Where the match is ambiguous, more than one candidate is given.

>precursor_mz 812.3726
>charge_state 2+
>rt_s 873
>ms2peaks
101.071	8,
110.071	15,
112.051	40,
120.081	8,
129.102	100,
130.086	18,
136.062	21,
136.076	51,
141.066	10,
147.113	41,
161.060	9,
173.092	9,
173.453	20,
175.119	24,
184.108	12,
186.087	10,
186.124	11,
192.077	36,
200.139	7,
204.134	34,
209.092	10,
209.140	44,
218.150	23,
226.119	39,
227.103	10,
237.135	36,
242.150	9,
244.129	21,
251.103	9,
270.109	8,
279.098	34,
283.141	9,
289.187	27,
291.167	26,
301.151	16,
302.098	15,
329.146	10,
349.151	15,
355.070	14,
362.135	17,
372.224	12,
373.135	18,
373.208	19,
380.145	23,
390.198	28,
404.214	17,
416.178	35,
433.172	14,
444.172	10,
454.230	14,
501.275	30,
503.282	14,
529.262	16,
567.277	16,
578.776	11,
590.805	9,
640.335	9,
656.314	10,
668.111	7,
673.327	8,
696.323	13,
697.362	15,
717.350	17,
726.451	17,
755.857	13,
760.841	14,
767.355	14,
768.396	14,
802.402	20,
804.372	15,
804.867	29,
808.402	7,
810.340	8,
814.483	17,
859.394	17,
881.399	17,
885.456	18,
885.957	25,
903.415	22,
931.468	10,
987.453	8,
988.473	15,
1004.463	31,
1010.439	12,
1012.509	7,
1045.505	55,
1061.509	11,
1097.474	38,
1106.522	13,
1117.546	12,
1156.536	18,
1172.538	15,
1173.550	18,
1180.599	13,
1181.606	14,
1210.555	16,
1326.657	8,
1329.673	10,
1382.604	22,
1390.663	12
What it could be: {"YDTAQGGYAGHIGEGK": "99%"}
Modified residues: none | Formula: C70H102N20O25 | Precursor mass error: -1.1 ppm | Intensity explained: 31% | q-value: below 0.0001
Explained peaks:
m/z 101.071: immonium Q
m/z 110.071: immonium H
m/z 129.102: y1-H2O
m/z 130.086: y1-NH3
m/z 136.076: immonium Y
m/z 147.113: y1
m/z 186.124: y2-H2O
m/z 204.134: y2
m/z 251.103: a2
m/z 279.098: b2
m/z 349.151: internal GGYA
m/z 362.135: b3-H2O
m/z 380.145: b3
m/z 390.198: y4
m/z 433.172: b4-H2O
m/z 503.282: y5
m/z 578.776: y12-NH3(2+)
m/z 640.335: y6
m/z 673.327: y14(2+)
m/z 697.362: y7
m/z 768.396: y8
m/z 931.468: y9
m/z 1045.505: y11
m/z 1156.536: y12-NH3
Probably mixed in: DKGDLSENAEYDAAK (2+, m/z 813.37): y2 218.150, b2 244.129, y3 289.187, b3 301.151, y4 404.214, b4 416.178, b5 529.262, y5 567.277, y6 696.323, y7 767.355, y8 881.399, y9 1010.439, y10 1097.474, y11 1210.555, y13 1382.604

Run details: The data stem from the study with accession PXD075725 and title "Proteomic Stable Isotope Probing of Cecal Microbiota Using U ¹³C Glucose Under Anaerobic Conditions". Proteomic stable isotope probing was used to identify active members of mouse cecal microbiota that assimilate carbon from glucose. Cecal microbiota were incubated anaerobically in deoxygenated M9 medium with 100% U-13C glucose, and proteins were analysed by metaproteomics to measure 13C incorporation. Conditions of this sample: organism: mouse cecal microbiota; treatment: 100% U-13C glucose labelling; medium: deoxygenated M9 medium with 0.3 g/L sodium thioglycolate; setting: anaerobic incubation. Digestion: trypsin. How were the spectra acquired? On Orbitrap Fusion Lumos, using HCD.